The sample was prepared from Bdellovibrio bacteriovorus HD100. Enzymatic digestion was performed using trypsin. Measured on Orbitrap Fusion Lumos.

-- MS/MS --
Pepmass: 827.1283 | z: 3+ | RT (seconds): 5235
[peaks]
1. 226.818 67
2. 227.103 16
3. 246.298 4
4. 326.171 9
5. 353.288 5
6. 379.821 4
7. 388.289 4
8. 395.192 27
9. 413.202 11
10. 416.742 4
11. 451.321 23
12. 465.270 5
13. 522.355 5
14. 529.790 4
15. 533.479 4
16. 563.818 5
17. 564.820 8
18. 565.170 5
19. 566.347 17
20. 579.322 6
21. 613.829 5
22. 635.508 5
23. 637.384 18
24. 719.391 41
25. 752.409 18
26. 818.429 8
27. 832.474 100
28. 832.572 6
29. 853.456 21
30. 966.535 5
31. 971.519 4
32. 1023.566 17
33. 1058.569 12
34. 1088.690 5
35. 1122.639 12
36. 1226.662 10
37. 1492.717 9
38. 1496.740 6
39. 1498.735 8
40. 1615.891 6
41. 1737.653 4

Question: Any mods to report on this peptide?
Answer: Yes, a TMTpro tag on the N-terminus and a TMTpro tag on K18.

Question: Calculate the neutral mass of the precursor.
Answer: 2478.363 Da = 3 × (m/z − 1.00728).

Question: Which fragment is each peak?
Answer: 451.321 y1 +K[+304.2071], 566.347 y2 +D, 637.384 y3 +A, 752.409 y4 +D, 853.456 y5 +T, 966.535 y6 +I, 1023.566 y7 +G, 1122.639 y8 +V, 719.391 b4, 832.474 b5 +I, 1058.569 b7 +PE, 1226.662 b9-H2O, 227.103 PE internal, 326.171 DIP internal, 413.202 PEVS internal

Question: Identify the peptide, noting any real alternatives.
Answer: [+304.2071]-EGLDIPEVSLVGITDADK[+304.2071]
How sure: secure

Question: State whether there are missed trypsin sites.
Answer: The peptide contains none.

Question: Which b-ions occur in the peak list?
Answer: b4, b5 and b7.